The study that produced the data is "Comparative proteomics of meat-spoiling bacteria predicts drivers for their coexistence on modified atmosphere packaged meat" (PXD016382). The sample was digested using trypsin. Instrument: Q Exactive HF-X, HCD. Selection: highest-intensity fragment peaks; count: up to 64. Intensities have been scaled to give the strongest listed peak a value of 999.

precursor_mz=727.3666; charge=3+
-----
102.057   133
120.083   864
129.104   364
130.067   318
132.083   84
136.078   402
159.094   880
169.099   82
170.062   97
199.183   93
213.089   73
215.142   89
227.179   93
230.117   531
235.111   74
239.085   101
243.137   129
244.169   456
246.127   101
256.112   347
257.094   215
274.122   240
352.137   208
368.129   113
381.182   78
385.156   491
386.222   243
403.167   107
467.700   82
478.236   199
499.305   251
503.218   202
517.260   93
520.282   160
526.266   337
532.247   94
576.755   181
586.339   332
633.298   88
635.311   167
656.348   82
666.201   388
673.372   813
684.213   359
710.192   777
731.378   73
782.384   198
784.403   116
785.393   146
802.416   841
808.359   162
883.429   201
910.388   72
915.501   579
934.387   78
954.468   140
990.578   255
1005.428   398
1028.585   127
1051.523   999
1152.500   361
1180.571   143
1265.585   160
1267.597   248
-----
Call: YAKDPDDEAFLLESSIRPN (99%)
Monoisotopic mass: 2179.0433 Da | Backbone bonds with an ion: 12 of 18 | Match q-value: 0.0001 | Measured neutral mass: 2179.078 Da | Residues the ladder does not order: Y1-A2, K3-D4, P5-E8, P18-N19
Explained peaks: 102.06 -> imm(E) | 120.08 -> imm(F) | 136.08 -> imm(Y) | 199.18 -> internal LL-CO | 213.09 -> y2-NH3 | 215.14 -> internal LE-CO | 227.18 -> internal LL | 230.12 -> y2 | 235.11 -> b2 | 243.14 -> internal LE | 386.22 -> y3 | 467.70 -> b8^2+ | 478.24 -> b4 | 499.31 -> y4 | 503.22 -> b9^2+ | 576.76 -> b10^2+ | 586.34 -> y5 | 633.30 -> b11^2+ | 656.35 -> y6-NH3 | 673.37 -> y6 | 784.40 -> y7-H2O | 785.39 -> y7-NH3 | 802.42 -> y7 | 915.50 -> y8 | 934.39 -> b8 | 1005.43 -> b9 | 1028.59 -> y9 | 1152.50 -> b10 | 1265.59 -> b11